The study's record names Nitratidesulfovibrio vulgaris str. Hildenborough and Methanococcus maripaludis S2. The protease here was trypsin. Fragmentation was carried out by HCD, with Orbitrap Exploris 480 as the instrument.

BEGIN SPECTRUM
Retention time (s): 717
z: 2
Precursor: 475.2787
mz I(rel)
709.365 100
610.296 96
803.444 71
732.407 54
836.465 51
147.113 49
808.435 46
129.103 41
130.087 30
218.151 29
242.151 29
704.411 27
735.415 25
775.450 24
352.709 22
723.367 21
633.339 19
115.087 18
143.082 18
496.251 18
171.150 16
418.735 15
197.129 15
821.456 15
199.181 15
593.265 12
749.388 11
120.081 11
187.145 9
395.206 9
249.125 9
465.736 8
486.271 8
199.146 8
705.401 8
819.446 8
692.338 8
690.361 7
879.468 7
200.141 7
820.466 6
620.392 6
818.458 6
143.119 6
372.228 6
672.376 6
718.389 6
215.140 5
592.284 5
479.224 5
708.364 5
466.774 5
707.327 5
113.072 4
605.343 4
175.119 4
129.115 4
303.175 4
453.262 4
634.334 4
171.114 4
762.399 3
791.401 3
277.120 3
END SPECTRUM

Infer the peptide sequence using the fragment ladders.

The precursor sits at m/z 475.2787 with charge 2+, so the neutral mass is 948.543 Da.

The y series is read from the C-terminus and starts from water plus a proton (19.018):
y1 147.113: +128.095 = K
y2 218.151: +71.038 = A
y ion 620.392: +402.241 = a stretch of undetermined residues
y ion 735.415: +115.023 = D
y ion 836.465: +101.050 = T
The whole peptide (MH+) lies 113.09 above the last y ion, matching L/I

Beginning at a proton (1.007), read the b ions from the N-terminus:
b2 215.140: +214.133 = perhaps L/I + T (order unknown)
b4 486.271: +271.131 = perhaps D + R (order unknown)
b5 633.339: +147.068 = F
b6 732.407: +99.068 = V
b7 803.444: +71.037 = A
Gap between the last b ion and the whole peptide (MH+, less water): 128.10 = K

Between the cleavages of b 486.271 and y 620.392, by the precursor mass: 156.11 = R

So the match is LTDRFVAK, and its mass works out to 948.539 Da. The ladders do not distinguish L from I.

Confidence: very strong
Fragment annotation: 120.081 -> imm F, 129.103 -> y_1-H2O, 129.115 -> imm R, 130.087 -> y_1-NH3, 147.113 -> y_1, 187.145 -> a_2, 197.129 -> b_2-H2O, 200.141 -> y_2-H2O, 215.140 -> b_2, 218.151 -> y_2, 418.735 -> y_7²⁺, 486.271 -> b_4, 605.343 -> a_5, 620.392 -> y_5, 633.339 -> b_5, 704.411 -> a_6, 718.389 -> y_6-NH3, 732.407 -> b_6, 735.415 -> y_6, 775.450 -> a_7, 803.444 -> b_7, 818.458 -> y_7-H2O, 819.446 -> y_7-NH3, 836.465 -> y_7